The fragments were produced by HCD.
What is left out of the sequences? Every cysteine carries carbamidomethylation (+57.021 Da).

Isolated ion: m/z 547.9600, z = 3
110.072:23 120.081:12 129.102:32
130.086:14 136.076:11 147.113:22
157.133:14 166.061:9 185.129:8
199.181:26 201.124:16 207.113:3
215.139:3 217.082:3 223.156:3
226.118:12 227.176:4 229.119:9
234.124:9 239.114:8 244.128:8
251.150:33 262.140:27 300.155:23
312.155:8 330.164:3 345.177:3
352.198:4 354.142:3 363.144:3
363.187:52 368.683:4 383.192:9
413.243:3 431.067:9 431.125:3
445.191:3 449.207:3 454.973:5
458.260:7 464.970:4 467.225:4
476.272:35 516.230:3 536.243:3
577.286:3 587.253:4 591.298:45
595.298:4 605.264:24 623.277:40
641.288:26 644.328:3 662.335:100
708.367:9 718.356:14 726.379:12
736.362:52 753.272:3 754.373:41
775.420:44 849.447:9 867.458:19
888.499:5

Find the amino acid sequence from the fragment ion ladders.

With m/z 547.9600 and charge 3+, the precursor has a neutral mass of 1640.858 Da.

The y series goes from the C-terminus, and its starting value is water plus a proton (19.018):
y1 147.113: +128.095 = K
y2 262.140: +115.027 = D
y3 363.187: +101.047 = T
y4 476.272: +113.085 = L/I
y5 591.298: +115.026 = D
y6 662.335: +71.037 = A
y7 775.420: +113.085 = L/I
y8 888.499: +113.079 = L/I
From the last y ion up to MH+: 753.37 = a gap (residues unknown)

Here is the b series, read from the N-terminus and starting from a proton (1.007):
b2 251.150: +250.143 = a gap, perhaps H + L/I
b3 352.198: +101.048 = T
b4 467.225: +115.027 = D
b6 641.288: +174.063 = tentatively S + S
b7 754.373: +113.085 = L/I
b8 867.458: +113.085 = L/I

The steps fix (250.143 Da)TD(174.063 Da)LLLADLTDK, where a mass stands for residues that they leave open. L stands for leucine or isoleucine, which have the same mass.

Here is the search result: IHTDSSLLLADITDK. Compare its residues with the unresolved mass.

IH weighs 250.143, for the gap of 250.143.
SS weighs 174.064, for the gap of 174.063.
Its calculated mass is 1640.862 Da, and the precursor gives 1640.858.

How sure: 99%
Assigned peaks: H immonium at 110.072, y1-H2O at 129.102, y1-NH3 at 130.086, y1 at 147.113, internal LA-CO at 157.133, internal LA at 185.129, internal LL-CO at 199.181, internal SL at 201.124, internal IT at 215.139, internal TD at 217.082, a2 at 223.156, internal LL at 227.176, internal DI at 229.119, internal HT at 239.114, y2-H2O at 244.128, b2 at 251.150, y2 at 262.140, internal LAD at 300.155, internal DIT-H2O at 312.155, internal DIT at 330.164, y3-H2O at 345.177, b3 at 352.198, internal HTD at 354.142, y3 at 363.187, b7-H2O++ at 368.683, internal DITD at 445.191, y4-H2O at 458.260, b4 at 467.225, y4 at 476.272, b5-H2O at 536.243, y5 at 591.298, b6-H2O at 623.277, b6 at 641.288, y6-H2O at 644.328, y6 at 662.335, a7 at 726.379, b7-H2O at 736.362, b7 at 754.373, y7 at 775.420, b8-H2O at 849.447, b8 at 867.458, y8 at 888.499